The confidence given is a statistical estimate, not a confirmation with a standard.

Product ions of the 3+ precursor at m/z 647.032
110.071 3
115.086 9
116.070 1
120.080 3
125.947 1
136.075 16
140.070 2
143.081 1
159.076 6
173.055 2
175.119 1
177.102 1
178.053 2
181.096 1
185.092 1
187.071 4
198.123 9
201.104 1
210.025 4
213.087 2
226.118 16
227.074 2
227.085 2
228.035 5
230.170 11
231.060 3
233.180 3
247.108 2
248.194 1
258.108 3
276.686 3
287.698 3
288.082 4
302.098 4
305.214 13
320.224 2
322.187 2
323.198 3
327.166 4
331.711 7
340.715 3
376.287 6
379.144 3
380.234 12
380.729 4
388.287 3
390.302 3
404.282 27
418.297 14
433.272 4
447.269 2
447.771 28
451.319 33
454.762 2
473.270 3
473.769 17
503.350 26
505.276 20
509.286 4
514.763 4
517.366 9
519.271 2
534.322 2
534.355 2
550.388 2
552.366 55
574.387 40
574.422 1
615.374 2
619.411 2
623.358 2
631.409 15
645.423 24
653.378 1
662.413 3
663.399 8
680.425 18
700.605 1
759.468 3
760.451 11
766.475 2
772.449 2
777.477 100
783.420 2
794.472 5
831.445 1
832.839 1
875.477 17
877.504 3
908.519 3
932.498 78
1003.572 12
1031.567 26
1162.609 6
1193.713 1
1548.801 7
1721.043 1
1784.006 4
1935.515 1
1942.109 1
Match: [TMTpro]-VVAADDGVMPQTK[TMTpro], 0.99
Elemental formula: C72[13C]14H145N17[15N]4O26S
Calculated monoisotopic mass: 1938.0741 Da
Bonds covered: 12 of 12
Order taken from the database: none
What each peak is: internal AA-CO = 115.086 | internal AA = 143.081 | internal AD-CO = 159.076 | internal DG = 173.055 | internal AD = 187.071 | internal PQ-CO = 198.123 | internal PQ = 226.118 | internal DD = 231.060 | internal AAD = 258.108 | y2 2+ = 276.686 | internal DDG = 288.082 | internal ADD = 302.098 | intact tag = 305.214 | internal PQT = 327.166 | y3-H2O 2+ = 331.711 | y3 2+ = 340.715 | a1 = 376.287 | y4-H2O 2+ = 380.234 | y4-NH3 2+ = 380.729 | b1 = 404.282 | y1 = 451.319 | y5 2+ = 454.762 | b2 = 503.350 | y2-H2O = 534.355 | y2 = 552.366 | b3 = 574.387 | b4 = 645.423 | y3-H2O = 662.413 | y3-NH3 = 663.399 | y3 = 680.425 | y4-H2O = 759.468 | b5 = 760.451 | y4 = 777.477 | b6 = 875.477 | y5 = 908.519 | b7 = 932.498 | a8 = 1003.572 | b8 = 1031.567 | b9 = 1162.609

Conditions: Protease used: trypsin. Recorded on Orbitrap Exploris 480. Multiply charged fragments may be listed at their singly charged m/z, since the data were charge-deconvoluted.